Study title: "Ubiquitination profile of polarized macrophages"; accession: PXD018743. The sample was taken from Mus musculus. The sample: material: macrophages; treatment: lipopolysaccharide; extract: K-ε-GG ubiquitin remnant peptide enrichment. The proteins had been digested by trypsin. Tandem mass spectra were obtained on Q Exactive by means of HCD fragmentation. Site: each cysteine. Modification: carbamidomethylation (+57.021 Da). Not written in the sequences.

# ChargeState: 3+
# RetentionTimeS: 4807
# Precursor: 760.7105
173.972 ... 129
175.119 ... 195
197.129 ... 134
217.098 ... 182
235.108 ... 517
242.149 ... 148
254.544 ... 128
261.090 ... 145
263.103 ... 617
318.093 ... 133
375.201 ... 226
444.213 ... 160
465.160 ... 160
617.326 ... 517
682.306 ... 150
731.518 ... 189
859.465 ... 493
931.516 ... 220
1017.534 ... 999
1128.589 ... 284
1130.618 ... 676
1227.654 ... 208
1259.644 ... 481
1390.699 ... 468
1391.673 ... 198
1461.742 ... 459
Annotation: y1 (175.119) | a2 (235.108) | int LQ (242.149) | int ME (261.090) | b2 (263.103) | int DSD (318.093) | y3 (375.201) | int SDLQ (444.213) | b4 (465.160) | y5 (617.326) | y6 (859.465) | y8 (1017.534) | y9 (1130.618) | y11 (1390.699) | y12 (1461.742)
First choice: FDSDLQLAMELSAK(gg)ELAER
Reliability: firm
Calculated mass: 2279.1104 Da
Explained intensity: 72%
Bond coverage: 10 of 18
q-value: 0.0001
From protein: Ankyrin repeat domain-containing protein 13A (Ankrd13a, Q80UP5)
Position in protein: 548-566
Taxon: Mus musculus
Observed mass: 2279.110 Da
Residues whose order the peaks leave open: F1-D2, S3-D4, L5-L7, M9-E10, S12-A13, E15-L16, A17-E18